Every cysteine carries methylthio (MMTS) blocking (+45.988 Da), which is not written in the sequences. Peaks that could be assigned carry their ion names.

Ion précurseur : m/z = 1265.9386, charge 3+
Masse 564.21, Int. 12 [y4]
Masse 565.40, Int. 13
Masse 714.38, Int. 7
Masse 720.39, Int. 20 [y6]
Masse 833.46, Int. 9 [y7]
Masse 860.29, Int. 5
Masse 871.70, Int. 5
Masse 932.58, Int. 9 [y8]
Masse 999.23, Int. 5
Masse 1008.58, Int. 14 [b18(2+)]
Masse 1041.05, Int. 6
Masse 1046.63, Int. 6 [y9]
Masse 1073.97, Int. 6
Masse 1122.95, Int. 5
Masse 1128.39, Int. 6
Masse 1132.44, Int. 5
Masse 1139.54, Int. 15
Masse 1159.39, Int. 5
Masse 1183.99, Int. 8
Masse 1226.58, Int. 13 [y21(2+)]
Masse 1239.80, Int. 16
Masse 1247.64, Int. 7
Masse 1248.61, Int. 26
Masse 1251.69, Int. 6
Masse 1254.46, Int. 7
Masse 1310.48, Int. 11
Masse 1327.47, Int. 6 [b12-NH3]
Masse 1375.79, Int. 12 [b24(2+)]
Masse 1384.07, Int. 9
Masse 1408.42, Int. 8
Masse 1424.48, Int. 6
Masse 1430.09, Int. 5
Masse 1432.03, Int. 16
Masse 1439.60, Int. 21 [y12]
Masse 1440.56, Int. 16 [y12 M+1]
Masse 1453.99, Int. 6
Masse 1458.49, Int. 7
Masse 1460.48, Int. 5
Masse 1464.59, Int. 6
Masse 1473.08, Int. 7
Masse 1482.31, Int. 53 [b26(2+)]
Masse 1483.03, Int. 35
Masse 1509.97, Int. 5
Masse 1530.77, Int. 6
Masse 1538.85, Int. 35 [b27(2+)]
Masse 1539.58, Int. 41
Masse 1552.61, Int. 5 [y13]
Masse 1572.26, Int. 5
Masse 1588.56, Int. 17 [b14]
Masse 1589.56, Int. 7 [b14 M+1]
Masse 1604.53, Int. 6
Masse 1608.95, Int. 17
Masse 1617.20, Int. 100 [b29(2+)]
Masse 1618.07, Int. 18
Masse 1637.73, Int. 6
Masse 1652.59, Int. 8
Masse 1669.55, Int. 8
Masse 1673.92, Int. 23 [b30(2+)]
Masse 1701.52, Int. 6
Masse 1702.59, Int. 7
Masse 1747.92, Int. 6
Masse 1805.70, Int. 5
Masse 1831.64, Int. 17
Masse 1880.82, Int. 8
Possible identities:
1. QTTEPSEEEIAELMLENAEVIDDYNVIGVNFQR | 0.90
Modifications: none; Chemical formula: C163H255N41O61S; Calculated monoisotopic mass: 3794.7833 Da; Error: +2.8 ppm; Bonds covered: 11 of 32; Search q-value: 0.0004; Organism: Bemisia tabaci; Stretches of unproven order: Q1-E12, L13-M14, L15-A18, E19-V20, D22-Y24, G28-V29, F31-R33

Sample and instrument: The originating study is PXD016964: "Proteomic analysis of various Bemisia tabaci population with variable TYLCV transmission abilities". Sampled organism(s): Bemisia tabaci. Cleaved with trypsin. The instrument used was LTQ Orbitrap Velos. Fragments were measured at unit resolution, so match them within 0.5 m/z.